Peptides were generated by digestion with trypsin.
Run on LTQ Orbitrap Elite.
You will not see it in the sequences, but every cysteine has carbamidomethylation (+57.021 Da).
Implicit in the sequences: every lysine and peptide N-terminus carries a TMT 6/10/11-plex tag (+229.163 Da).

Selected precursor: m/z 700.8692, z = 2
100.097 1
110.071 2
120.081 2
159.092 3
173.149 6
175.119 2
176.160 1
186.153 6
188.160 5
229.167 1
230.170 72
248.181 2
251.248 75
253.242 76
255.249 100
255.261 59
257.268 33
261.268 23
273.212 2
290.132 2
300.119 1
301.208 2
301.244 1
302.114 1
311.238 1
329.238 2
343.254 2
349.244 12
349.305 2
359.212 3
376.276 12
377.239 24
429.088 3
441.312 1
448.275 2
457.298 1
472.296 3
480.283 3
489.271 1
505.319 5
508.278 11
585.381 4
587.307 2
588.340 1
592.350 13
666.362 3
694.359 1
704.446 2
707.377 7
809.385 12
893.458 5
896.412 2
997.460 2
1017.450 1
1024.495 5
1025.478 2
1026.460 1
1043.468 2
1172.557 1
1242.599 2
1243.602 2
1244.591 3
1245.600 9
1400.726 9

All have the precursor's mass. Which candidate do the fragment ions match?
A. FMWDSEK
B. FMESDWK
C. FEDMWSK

(A)
Matched ions (b and y): 11 for A, 6 for B and 4 for C.

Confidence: very high
Ions assigned: 120.08: imm F | 159.09: imm W | 230.17: intact tag | 349.24: a(1) | 376.28: y(1) | 377.24: b(1) | 480.28: a(2) | 505.32: y(2) | 508.28: b(2) | 592.35: y(3) | 666.36: a(3) | 694.36: b(3) | 707.38: y(4) | 809.39: b(4) | 893.46: y(5) | 896.41: b(5) | 1024.50: y(6) | 1400.73: precursor